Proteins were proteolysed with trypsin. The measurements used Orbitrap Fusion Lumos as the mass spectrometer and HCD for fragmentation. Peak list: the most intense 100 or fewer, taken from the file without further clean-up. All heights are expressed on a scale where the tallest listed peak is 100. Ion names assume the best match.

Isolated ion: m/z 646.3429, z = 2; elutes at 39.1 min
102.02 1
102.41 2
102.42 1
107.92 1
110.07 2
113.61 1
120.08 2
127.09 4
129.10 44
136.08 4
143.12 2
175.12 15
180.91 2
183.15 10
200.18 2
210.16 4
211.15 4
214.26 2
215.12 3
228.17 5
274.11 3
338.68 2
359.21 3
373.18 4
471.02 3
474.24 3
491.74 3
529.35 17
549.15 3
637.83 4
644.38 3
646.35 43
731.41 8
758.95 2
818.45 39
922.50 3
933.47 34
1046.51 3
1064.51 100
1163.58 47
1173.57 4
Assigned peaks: 175.12 [y1 +R]; 529.35 [y4 +QLI]; 644.38 [y5 +D]; 731.41 [y6 +S]; 818.45 [y7 +S]; 933.47 [y8 +D]; 1064.51 [y9 +M]; 1163.58 [y10 +V]; 228.17 [b2 +KV]; 359.21 [b3 +M]; 474.24 [b4 +D]; 1046.51 [y9-H2O]; 210.16 [b2-H2O]; 211.15 [b2-NH3]; 200.18 [a2]; 637.83 [precursor-NH3++]
Peptide candidates:
* KVMDSSDQLIR | almost certain
Modified residues: none
Calculated monoisotopic mass: 1290.6602 Da
Precursor error: +8.6 ppm
Share of listed intensity explained: 66%
Backbone bonds with an ion: 8 of 10
Measured neutral mass: 1290.671 Da